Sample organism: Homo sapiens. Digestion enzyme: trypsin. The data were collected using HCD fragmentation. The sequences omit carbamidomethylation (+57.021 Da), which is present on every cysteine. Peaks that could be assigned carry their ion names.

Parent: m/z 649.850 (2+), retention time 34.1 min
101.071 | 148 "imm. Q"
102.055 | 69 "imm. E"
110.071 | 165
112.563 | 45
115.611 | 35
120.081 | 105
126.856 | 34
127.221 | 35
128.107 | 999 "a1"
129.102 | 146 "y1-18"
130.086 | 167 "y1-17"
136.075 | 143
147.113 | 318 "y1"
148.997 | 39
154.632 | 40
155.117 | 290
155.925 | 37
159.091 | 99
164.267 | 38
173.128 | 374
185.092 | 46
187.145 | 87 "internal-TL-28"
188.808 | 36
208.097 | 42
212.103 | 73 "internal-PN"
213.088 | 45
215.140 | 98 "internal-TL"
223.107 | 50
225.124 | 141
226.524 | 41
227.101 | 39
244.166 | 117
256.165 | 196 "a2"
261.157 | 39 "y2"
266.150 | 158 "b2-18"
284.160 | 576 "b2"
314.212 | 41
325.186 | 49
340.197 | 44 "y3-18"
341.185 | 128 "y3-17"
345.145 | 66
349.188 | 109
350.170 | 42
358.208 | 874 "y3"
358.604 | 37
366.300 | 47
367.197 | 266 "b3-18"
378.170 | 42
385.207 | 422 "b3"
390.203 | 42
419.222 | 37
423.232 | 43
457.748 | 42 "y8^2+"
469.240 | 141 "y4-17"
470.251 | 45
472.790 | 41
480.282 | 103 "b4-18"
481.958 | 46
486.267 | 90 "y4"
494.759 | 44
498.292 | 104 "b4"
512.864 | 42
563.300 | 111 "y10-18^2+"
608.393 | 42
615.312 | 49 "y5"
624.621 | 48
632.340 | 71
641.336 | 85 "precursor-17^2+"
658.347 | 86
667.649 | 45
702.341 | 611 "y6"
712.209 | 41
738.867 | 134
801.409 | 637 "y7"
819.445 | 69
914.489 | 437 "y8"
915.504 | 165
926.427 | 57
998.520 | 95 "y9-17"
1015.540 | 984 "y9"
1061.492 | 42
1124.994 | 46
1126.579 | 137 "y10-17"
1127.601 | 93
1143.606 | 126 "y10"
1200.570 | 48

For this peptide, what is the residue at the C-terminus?
K, lysine.

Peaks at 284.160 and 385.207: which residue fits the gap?
Spacing 101.047 -> threonine (T), residue mass 101.048.

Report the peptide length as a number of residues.
11 amino acid residues.

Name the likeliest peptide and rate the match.
  [+42.0106]-LQTLVSEQPNK - very strong, 99%